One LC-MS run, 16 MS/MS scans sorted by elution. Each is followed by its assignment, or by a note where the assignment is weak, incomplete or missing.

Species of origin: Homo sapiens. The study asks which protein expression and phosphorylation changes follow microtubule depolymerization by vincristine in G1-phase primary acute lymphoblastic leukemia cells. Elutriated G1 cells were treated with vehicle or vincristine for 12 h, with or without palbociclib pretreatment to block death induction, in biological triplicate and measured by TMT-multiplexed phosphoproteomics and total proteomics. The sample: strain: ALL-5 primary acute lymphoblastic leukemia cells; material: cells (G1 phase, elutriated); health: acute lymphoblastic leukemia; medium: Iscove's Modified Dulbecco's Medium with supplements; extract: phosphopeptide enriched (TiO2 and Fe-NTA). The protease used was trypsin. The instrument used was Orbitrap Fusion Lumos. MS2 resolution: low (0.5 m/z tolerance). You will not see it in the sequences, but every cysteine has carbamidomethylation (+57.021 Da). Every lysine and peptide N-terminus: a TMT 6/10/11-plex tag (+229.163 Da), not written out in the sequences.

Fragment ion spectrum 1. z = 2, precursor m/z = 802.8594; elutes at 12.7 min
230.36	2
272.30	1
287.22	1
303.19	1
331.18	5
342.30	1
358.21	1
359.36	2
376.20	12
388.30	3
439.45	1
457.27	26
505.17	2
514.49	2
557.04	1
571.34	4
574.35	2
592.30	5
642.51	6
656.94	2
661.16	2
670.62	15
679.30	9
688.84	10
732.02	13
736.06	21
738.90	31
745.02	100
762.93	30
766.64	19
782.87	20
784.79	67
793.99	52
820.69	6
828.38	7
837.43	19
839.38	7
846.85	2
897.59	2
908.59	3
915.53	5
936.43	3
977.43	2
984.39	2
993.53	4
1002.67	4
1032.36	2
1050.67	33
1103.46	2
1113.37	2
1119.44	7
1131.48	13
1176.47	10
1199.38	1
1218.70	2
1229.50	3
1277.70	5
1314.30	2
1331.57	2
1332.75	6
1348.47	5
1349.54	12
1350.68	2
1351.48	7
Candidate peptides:
1. TGS[Phospho]GGVASSSESNR | 99%
Peak assignments:
precursor-H2O²⁺	793.99
y11	1050.67
b3-H3PO4	457.27
y8	837.43
b11-H3PO4	1131.48
y3	376.20
y13-H3PO4	1176.47
y6	679.30
b7	839.38
y12-H3PO4	1119.44
b8-H3PO4	828.38
b13-H3PO4	1332.75
b1	331.18
y5	592.30
b9-H3PO4	915.53
b5-H3PO4	571.34
y10	993.53
b10-H3PO4	1002.67
b2	388.30
y9	936.43
b11	1229.50
b4-H3PO4	514.49
y4	505.17
b12-H3PO4	1218.70

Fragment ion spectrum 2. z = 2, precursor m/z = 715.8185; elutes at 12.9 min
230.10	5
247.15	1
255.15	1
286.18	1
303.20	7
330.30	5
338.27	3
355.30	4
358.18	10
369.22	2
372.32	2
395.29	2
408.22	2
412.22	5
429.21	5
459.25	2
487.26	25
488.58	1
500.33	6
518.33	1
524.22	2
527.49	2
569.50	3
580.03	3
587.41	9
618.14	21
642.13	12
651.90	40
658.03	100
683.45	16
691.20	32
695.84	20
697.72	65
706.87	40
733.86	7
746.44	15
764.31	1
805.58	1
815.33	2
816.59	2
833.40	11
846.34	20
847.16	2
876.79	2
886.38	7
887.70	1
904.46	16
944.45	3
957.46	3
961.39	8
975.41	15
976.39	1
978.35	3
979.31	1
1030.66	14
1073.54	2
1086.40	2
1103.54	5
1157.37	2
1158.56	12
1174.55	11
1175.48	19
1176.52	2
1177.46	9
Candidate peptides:
1. QEMQSAGS[Phospho]QR | 99%
Peak assignments:
precursor-H2O²⁺	706.87
b2	487.26
b3	618.14
y8-H3PO4	846.34
b6	904.46
b4	746.44
y9-H3PO4	975.41
b9-H3PO4	1158.56
b5	833.40
b1	358.18
y6-H3PO4	587.41
b7	961.39
y2	303.20
b6-H2O	886.38
y5-H3PO4	500.33
y4-H3PO4	429.21
a1	330.30
b5-H2O	815.33
y3-H3PO4	372.32
a2	459.25
y8-H3PO4 iso1	847.16
y9-H3PO4 iso1	976.39

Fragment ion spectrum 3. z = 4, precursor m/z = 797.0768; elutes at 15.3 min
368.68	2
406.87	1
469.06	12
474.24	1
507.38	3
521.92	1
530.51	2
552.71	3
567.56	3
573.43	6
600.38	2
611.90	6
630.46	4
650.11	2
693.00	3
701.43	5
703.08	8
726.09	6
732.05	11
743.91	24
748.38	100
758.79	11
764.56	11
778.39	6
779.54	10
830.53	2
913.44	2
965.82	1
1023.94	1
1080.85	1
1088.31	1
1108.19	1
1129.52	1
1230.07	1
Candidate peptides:
1. NNTAAET[Phospho]EDDES[Phospho]DGEDRGGGTSGSLRR | 70%
2. NNTAAET[Phospho]EDDESDGEDRGGGTSGS[Phospho]LRR | 5%
3. NNTAAET[Phospho]EDDESDGEDRGGGTS[Phospho]GSLRR | 5%
4. something unlisted | 20%
The peaks do not settle the modification site.
Peak assignments (best match):
y14³⁺	469.06
y14²⁺	703.08
y17-H3PO4³⁺	573.43
y20³⁺	726.09
y18-H3PO4³⁺	611.90
b5	701.43
b4	630.46
y15³⁺	507.38
y11²⁺	552.71
b6	830.53
b7-H3PO4	913.44

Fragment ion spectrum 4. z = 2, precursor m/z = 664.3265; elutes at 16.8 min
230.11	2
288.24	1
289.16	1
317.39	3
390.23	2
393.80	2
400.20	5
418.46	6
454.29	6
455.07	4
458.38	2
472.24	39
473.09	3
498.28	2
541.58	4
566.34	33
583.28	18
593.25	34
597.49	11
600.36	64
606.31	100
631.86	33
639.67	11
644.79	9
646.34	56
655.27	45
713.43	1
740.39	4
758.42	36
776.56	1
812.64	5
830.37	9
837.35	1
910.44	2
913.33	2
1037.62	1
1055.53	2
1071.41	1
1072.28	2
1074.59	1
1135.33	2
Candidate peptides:
1. STPSSS[Phospho]PSLR | 65%
2. STPS[Phospho]SSPSLR | 15%
3. ST[Phospho]PSSSPSLR | 10%
4. STPSS[Phospho]SPSLR | 5%
The peaks do not settle the modification site.
Peak assignments (best match):
precursor-H2O²⁺	655.27
y4	472.24
b6-H3PO4	758.42
y5	639.67
y4-H2O	454.29
b2	418.46
y8-H3PO4	812.64
b2-H2O	400.20
y5-H3PO4	541.58
y4 iso1	473.09
b1	317.39
y8	910.44

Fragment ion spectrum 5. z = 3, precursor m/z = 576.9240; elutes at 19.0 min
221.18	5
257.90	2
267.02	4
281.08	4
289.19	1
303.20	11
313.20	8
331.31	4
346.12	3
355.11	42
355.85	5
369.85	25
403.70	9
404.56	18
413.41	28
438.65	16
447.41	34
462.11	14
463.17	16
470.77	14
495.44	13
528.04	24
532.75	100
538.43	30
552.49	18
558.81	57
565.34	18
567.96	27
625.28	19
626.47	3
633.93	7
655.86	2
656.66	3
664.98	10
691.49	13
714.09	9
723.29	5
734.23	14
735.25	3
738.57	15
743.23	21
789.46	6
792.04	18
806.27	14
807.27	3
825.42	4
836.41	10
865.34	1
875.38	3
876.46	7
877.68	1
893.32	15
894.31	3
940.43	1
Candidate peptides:
1. TPS[Phospho]QLSDNNCRQ | 65%
2. T[Phospho]PSQLSDNNCRQ | 35%
The peaks do not settle the modification site.
Peak assignments (best match):
y9-H2O²⁺	558.81
y7²⁺	447.41
b6-H3PO4²⁺	413.41
y9²⁺ or b8-H2O²⁺	567.96
b8-H3PO4²⁺	528.04
b11-H3PO4²⁺	743.23
b11²⁺	792.04
y3	463.17
y7	893.32
y6	806.27
b7-H3PO4²⁺	470.77
b6²⁺	462.11
y2	303.20
b5	836.41
b10-H3PO4²⁺	664.98
y6²⁺	403.70
b10²⁺	714.09
b9²⁺	633.93
b4	723.29
b6-H3PO4	825.42
b1	331.31
y7-H2O	875.38
y5²⁺	346.12
y6 iso1	807.27
y7 iso1	894.31
b7-H3PO4	940.43

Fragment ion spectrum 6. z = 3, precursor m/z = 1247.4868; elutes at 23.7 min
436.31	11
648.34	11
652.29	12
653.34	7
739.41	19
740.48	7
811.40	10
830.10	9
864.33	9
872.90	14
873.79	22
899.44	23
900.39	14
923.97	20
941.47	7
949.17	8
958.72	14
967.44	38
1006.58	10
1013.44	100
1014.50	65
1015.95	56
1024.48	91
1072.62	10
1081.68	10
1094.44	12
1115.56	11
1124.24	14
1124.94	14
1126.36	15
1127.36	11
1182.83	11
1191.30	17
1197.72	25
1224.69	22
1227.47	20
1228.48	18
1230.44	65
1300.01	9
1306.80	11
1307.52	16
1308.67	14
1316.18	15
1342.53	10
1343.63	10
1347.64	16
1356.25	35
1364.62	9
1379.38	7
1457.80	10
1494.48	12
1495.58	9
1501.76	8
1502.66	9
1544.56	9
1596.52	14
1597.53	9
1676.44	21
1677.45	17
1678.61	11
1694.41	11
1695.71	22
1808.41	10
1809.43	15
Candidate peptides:
1. SESDYS[Phospho]DGDNDSINSTSNSNDTINCSSESSSR | 55%
2. SESDYSDGDNDSINSTSNS[Phospho]NDTINCSSESSSR | 5%
3. SESDY[Phospho]SDGDNDSINSTSNSNDTINCSSESSSR | 5%
4. SESDYSDGDNDSINSTS[Phospho]NSNDTINCSSESSSR | 5%
5. something unlisted | 30%
The peaks do not settle the modification site.
Peak assignments (best match):
y9	1013.44
y9 iso1	1014.50
y8	899.44
y11	1227.47
y7	739.41
y11 iso1	1228.48
y10	1126.36
y16²⁺	872.90
y8 iso1	900.39
y21²⁺	1124.24
y6	652.29
b19-H3PO4²⁺	1094.44
b11	1494.48
b4	648.34
y10 iso1	1127.36
y4	436.31
y12	1342.53
b5	811.40
y12 iso1	1343.63
b23²⁺	1364.62
b11 iso1	1495.58
b25²⁺	1501.76
y7 iso1	740.48
b10	1379.38
y6 iso1	653.34

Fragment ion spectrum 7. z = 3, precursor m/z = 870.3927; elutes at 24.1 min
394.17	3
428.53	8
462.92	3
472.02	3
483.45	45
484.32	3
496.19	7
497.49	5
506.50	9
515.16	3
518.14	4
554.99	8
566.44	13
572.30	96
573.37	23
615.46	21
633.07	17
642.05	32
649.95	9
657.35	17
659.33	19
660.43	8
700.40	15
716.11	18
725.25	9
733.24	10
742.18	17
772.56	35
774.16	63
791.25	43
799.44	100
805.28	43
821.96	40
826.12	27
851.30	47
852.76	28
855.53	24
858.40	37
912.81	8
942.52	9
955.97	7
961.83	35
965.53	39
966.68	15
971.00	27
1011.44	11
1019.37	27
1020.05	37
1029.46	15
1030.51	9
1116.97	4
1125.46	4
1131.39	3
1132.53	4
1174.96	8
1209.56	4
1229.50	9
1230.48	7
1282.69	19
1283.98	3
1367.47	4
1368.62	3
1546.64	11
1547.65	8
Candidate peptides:
1. EHYPVSSPSS[Phospho]PS[Phospho]PPAQPGGVSR | 80%
2. EHYPVSSPS[Phospho]SPS[Phospho]PPAQPGGVSR | 15%
The peaks do not settle the modification site.
Peak assignments (best match):
y6	572.30
b12-H3PO4²⁺	774.16
y10²⁺	483.45
y15²⁺	791.25
y10	965.53
b10-H3PO4²⁺	642.05
b16²⁺ or b17-H3PO4²⁺	1019.37
b5	855.53
y6 iso1	573.37
y12²⁺	615.46
b10-H3PO4	1282.69
b3	659.33
y14²⁺ or y15-H3PO4²⁺	742.18
b7	1029.46
y10 iso1	966.68
y7	700.40
y12-H3PO4²⁺	566.44
b7-H2O	1011.44
b12-H3PO4	1546.64
y12	1229.50
b6	942.52
b7 iso1	1030.51
y13-H3PO4²⁺	649.95
b12-H3PO4 iso1	1547.65
b5²⁺	428.53
b3 iso1	660.43
b2	496.19
y12 iso1	1230.48
y11-H3PO4²⁺	518.14
y11	1132.53
b6²⁺	472.02

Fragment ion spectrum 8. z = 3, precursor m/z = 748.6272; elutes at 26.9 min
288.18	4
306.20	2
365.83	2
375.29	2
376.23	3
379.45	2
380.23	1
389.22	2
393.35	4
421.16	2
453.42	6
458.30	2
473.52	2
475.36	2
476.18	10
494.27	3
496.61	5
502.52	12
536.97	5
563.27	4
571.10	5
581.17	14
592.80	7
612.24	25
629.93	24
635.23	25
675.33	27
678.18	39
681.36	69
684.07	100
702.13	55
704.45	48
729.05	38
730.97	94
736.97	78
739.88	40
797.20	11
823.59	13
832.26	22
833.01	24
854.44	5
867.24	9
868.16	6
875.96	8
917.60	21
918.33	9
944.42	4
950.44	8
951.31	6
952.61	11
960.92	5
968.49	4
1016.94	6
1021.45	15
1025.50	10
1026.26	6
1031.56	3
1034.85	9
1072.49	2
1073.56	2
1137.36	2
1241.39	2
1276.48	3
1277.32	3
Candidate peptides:
1. SGAM[Oxidation]S[Phospho]PM[Oxidation]SWNSDASTSEAS | 85%
2. S[Phospho]GAM[Oxidation]SPM[Oxidation]SWNSDASTSEAS | 5%
The peaks do not settle the modification site.
Peak assignments (best match):
b9-H2O²⁺	629.93
b13²⁺	832.26
b15-H2O²⁺	917.60
y6	581.17
b13-H2O²⁺	823.59
b7²⁺	502.52
b12²⁺	797.20
b17-H2O²⁺	1025.50
y5-H2O	476.18
b17²⁺	1034.85
b14²⁺	875.96
y10-H2O	950.44
b16-H2O²⁺	960.92
y9	854.44
y10	968.49
y6-H2O	563.27
y3-H2O	288.18
y4	393.35
y5	494.27
b9	1276.48
b9 iso1	1277.32
b8-H2O	1072.49
b8-H2O iso1	1073.56
y12	1241.39
y3	306.20

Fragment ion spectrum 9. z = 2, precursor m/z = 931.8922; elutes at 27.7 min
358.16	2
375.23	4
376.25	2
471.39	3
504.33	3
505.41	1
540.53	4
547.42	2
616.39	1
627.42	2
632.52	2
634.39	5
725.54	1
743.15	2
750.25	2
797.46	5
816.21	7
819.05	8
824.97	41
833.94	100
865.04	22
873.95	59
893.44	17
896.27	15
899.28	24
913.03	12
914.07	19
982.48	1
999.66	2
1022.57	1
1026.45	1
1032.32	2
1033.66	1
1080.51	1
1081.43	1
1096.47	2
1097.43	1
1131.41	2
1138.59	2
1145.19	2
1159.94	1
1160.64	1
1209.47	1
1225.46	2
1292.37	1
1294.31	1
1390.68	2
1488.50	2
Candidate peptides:
1. QLS[Phospho]SSSS[Phospho]YSGDISR | 45%
2. QLS[Phospho]SSS[Phospho]SYSGDISR | 20%
3. QLS[Phospho]SS[Phospho]SSYSGDISR | 15%
4. something unlisted | 20%
The peaks do not settle the modification site.
Peak assignments (best match):
b6	899.28
y7	797.46
y6	634.39
y3	375.23
b3-H3PO4	540.53
b2	471.39
b8-H3PO4	1131.41
y5	547.42
b11-H3PO4	1390.68
b4-H3PO4	627.42

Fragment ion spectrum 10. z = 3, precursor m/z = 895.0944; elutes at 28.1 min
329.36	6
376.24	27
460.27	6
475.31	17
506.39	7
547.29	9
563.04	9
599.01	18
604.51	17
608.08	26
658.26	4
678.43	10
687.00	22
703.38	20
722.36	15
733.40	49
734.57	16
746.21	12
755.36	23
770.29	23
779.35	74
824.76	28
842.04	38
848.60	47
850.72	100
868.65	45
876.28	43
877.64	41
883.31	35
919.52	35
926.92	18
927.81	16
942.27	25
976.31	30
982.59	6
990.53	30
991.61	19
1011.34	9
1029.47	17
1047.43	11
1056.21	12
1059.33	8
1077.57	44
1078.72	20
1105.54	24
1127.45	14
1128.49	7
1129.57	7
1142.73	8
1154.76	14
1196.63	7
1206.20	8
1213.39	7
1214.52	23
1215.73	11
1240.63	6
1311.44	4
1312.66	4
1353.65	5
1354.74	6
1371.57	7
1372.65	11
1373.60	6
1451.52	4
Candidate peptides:
1. VMSSS[Phospho]NPDLAGTHSAADEEVK | 55%
2. VMSS[Phospho]SNPDLAGTHSAADEEVK | 40%
The peaks do not settle the modification site.
Peak assignments (best match):
y13²⁺	779.35
y4	733.40
y5	848.60
y8	1077.57
y6	919.52
b15²⁺	883.31
b17²⁺	976.31
y7	990.53
y1	376.24
y9²⁺	608.08
y16²⁺	942.27
y9	1214.52
b13-H3PO4²⁺	755.36
y11²⁺	687.00
y8 iso1	1078.72
b5-H3PO4	703.38
b17-H3PO4²⁺	926.92
y2	475.31
y3	604.51
b8-H3PO4	1029.47
y4 iso1	734.57
y12²⁺	722.36
b8	1127.45
b20²⁺	1154.76
b19-H3PO4²⁺	1056.21
y11	1372.65
b3	547.29
b12-H3PO4	1371.57
b8 iso1	1128.49
y9-H2O	1196.63
b1	329.36
b2	460.27
b9	1240.63
y11 iso1	1373.60
y11-H2O	1354.74
y10²⁺	658.26
b10	1311.44

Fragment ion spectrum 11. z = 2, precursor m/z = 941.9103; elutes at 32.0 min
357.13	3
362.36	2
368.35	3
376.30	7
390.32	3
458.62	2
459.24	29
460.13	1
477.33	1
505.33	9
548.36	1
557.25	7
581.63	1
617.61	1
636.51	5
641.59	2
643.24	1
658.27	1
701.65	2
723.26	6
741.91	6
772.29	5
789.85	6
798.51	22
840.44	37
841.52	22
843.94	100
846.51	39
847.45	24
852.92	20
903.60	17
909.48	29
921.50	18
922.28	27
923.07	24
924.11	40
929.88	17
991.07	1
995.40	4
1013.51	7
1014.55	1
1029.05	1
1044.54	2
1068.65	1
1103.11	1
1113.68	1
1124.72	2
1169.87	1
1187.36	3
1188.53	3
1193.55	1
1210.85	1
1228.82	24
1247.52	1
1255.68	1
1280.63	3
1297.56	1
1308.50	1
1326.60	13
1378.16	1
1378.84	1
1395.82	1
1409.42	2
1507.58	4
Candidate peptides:
1. CS[Phospho]PSES[Phospho]PLMEK | 95%
Peak assignments:
y5	846.51
b2-H3PO4	459.24
y5 iso1	847.45
y9	1326.60
y2	505.33
y1	376.30
y6	1013.51
b2	557.25
b4-H2O	723.26
b5-H3PO4	772.29
y3	636.51
y6-H2O	995.40
b10	1507.58
b1	390.32
b9-H3PO4	1280.63
y7-H3PO4	1044.54
b4-H3PO4	643.24
b8	1247.52
b2-H3PO4 iso1	460.13
y6 iso1	1014.55

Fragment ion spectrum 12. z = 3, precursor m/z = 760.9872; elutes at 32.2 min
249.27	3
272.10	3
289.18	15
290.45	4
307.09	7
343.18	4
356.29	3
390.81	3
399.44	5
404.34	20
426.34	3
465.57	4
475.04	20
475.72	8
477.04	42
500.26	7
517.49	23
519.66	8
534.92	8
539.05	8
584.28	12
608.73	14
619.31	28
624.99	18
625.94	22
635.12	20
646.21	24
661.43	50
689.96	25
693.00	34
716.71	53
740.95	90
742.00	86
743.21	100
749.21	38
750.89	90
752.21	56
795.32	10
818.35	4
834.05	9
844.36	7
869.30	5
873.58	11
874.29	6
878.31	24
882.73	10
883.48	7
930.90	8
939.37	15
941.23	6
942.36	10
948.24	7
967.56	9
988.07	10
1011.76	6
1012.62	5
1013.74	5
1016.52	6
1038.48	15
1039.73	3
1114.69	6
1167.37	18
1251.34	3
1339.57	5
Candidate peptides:
1. TES[Phospho]PATAAETAS[Phospho]EELDNR | 95%
Peak assignments:
b11-H2O²⁺	661.43
y12²⁺	693.00
y5	646.21
b6-H2O	878.31
y4	517.49
b10-H2O²⁺	625.94
b10²⁺	635.12
y3	404.34
b9	1167.37
y2	289.18
b8	1038.48
b15²⁺ or a7	939.37
y11-H3PO4²⁺	608.73
b9²⁺	584.28
y7	942.36
b5	795.32
b14²⁺	882.73
b16-H2O²⁺	988.07
b14-H3PO4²⁺	834.05
y4-NH3	500.26
y7-H3PO4	844.36
b16-H3PO4²⁺	948.24
y9-H3PO4	1016.52
b11	1339.57
b13²⁺	818.35
y2-NH3	272.10

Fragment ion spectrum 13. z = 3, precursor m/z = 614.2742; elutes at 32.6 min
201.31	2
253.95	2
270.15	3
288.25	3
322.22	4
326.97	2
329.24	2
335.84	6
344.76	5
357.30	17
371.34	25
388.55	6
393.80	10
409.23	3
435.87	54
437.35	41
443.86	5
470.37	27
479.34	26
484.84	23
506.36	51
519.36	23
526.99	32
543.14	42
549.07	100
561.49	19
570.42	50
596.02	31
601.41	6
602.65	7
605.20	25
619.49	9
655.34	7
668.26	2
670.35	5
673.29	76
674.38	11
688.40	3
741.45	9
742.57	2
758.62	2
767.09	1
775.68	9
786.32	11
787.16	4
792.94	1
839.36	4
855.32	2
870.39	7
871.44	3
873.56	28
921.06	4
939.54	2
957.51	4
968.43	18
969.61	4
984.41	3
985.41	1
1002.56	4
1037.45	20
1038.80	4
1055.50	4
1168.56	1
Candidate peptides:
1. VSQGS[Phospho]AESLS[Phospho]PSFR | 55%
2. VS[Phospho]QGSAESLS[Phospho]PSFR | 45%
The peaks do not settle the modification site.
Peak assignments (best match):
y5	673.29
b7-H3PO4²⁺	435.87
y4	506.36
y7²⁺	437.35
y7	873.56
b8-H3PO4²⁺	479.34
b6-H3PO4²⁺	371.34
b8-H2O²⁺	519.36
b7²⁺	484.84
b8-H2O	1037.45
b7	968.43
y6	786.32
y5 iso1	674.38
y6²⁺	393.80
b10-H3PO4²⁺	619.49
b6-H3PO4	741.45
b7-H3PO4	870.39
y5-H2O	655.34
b4	601.41
y6-H3PO4²⁺	344.76
b5-H3PO4	670.35
y6 iso1	787.16
y2	322.22
b8-H3PO4	957.51
b6	839.36
b8	1055.50
b7 iso1	969.61
y8	1002.56
y3	409.23
y8-H2O	984.41
y6-H3PO4	688.40
y5-H3PO4²⁺	288.25
b7-H3PO4 iso1	871.44
b1	329.24
b6-H3PO4 iso1	742.57
y8-H2O iso1	985.41
b9	1168.56

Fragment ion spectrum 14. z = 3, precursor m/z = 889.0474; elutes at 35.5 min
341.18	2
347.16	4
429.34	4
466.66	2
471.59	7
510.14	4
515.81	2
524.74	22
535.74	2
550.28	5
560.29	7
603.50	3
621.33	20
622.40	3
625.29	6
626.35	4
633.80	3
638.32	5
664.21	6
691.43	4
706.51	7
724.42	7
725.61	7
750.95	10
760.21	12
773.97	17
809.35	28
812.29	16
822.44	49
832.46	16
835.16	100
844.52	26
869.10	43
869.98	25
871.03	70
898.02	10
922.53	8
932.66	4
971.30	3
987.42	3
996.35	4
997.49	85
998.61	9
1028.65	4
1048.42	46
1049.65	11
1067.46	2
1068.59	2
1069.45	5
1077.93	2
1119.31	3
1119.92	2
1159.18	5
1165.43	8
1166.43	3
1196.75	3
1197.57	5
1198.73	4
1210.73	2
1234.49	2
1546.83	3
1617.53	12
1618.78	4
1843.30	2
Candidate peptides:
1. SAMDS[Phospho]PVPASM[Oxidation]FAPEPSS[Phospho]PGAAR | 85%
2. S[Phospho]AMDSPVPASM[Oxidation]FAPEPSS[Phospho]PGAAR | 10%
The peaks do not settle the modification site.
Peak assignments (best match):
y16²⁺	835.16
b7	997.49
y8	822.44
y10	1048.42
b13²⁺ or b14-H3PO4²⁺	809.35
y10²⁺	524.74
y6-NH3	621.33
b12²⁺	773.97
b13-H3PO4²⁺	760.21
b13	1617.53
y14²⁺	750.95
b7 iso1	998.61
b15²⁺	922.53
b9	1165.43
y11²⁺	560.29
y8-H3PO4	724.42
y6	638.32
b8-H3PO4	996.35
b11-H2O²⁺	691.43
y12²⁺	633.80
b9 iso1	1166.43
y11	1119.31
y6-NH3 iso1	622.40
b10-H2O	1234.49
b21²⁺	1210.73
b9-H3PO4	1067.46

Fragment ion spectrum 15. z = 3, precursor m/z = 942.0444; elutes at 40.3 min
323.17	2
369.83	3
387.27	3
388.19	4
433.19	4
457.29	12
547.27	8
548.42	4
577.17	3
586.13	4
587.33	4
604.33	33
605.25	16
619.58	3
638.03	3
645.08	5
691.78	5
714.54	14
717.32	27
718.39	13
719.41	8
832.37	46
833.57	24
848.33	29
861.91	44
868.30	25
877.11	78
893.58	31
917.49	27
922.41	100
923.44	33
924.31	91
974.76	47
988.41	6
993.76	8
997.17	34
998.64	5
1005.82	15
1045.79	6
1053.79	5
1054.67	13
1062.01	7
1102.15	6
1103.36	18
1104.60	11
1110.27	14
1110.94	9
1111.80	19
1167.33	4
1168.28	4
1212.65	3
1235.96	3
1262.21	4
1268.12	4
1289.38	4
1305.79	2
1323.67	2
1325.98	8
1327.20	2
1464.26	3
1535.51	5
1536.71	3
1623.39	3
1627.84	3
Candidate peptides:
1. SAS[Phospho]PDDDLGS[Phospho]SNWEAADLGNEER | 55%
2. SAS[Phospho]PDDDLGSS[Phospho]NWEAADLGNEER | 35%
The peaks do not settle the modification site.
Peak assignments (best match):
b14-H3PO4²⁺	877.11
y9	974.76
y7	832.37
b16²⁺ or b7	997.17
y5	604.33
y6	717.32
y7 iso1	833.57
y10	1103.36
y5 iso1	605.25
b17-H3PO4²⁺	1005.82
b8	1110.27
b17²⁺	1054.67
y6 iso1	718.39
b3-H3PO4	457.29
b18²⁺	1110.94
y4	547.27
b18-H3PO4²⁺	1062.01
b12	1535.51
b2	388.19
y5-H2O	586.13
y3	433.19
b9	1167.33
b9 iso1	1168.28
y11	1289.38
b11-H3PO4	1323.67

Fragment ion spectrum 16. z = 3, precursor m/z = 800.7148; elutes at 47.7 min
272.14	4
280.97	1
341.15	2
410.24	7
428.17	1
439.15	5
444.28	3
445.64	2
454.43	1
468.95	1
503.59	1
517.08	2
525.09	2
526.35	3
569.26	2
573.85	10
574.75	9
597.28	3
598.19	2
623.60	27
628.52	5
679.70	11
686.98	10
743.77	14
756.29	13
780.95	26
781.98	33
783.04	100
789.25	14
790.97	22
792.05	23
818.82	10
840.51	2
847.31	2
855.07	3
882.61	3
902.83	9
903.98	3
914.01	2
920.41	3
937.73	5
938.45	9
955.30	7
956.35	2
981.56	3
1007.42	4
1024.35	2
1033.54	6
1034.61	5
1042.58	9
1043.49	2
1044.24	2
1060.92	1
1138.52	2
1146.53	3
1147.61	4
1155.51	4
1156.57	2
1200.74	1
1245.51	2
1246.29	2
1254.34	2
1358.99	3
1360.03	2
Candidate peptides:
1. LTPS[Phospho]PDIIVLSDNEASS[Phospho]PR | 95%
Peak assignments:
b9²⁺	623.60
b12²⁺	780.95
b13-H3PO4²⁺ or y14-H2O²⁺	789.25
b10²⁺	679.70
b8²⁺	573.85
b15²⁺ or y8-NH3	938.45
y9	1042.58
b14²⁺	902.83
y8	955.30
b7	1033.54
y3	439.15
b9-H3PO4	1147.61
y10	1155.51
y2	272.14
y4	526.35
y5	597.28
b8	1146.53
b6	920.41
b16²⁺	981.56
b2	444.28
y9 iso1	1043.49
y7	840.51
y9-H2O	1024.35
b9	1245.51
y8 iso1	956.35
y3-H3PO4	341.15
y11-H3PO4	1156.57
y4-H3PO4	428.17